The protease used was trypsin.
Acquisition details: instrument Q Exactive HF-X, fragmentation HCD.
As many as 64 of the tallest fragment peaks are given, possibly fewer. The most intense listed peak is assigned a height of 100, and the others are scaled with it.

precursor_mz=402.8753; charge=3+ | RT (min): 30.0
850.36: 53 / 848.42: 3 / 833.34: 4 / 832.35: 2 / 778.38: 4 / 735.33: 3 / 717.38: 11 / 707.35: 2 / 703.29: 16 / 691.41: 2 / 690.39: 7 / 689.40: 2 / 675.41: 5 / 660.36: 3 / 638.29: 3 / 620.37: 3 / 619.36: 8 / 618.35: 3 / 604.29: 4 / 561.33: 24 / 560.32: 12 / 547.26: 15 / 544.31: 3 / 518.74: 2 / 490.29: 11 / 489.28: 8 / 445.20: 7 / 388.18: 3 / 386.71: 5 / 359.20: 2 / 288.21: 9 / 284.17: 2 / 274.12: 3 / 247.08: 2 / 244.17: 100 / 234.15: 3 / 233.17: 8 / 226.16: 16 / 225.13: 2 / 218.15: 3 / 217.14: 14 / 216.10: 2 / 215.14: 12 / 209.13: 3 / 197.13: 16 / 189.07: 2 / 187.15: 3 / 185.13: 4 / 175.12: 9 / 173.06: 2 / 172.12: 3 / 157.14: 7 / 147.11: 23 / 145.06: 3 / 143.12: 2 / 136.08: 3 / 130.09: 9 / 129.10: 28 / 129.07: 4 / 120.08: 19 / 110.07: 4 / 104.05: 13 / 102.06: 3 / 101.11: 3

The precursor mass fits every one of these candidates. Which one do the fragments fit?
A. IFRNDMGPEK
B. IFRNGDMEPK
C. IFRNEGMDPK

Answer: C

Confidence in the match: 99%
Ion assignments: 244.17 = y2; 129.10 = y1-H2O; 147.11 = y1; 120.08 = imm. F; 226.16 = y2-H2O; 547.26 = y5; 104.05 = imm. M; 717.38 = b6; 130.09 = y1-NH3; 233.17 = a2; 101.11 = imm. K; 660.36 = b5; 102.06 = imm. E; 848.42 = b7; 359.20 = y3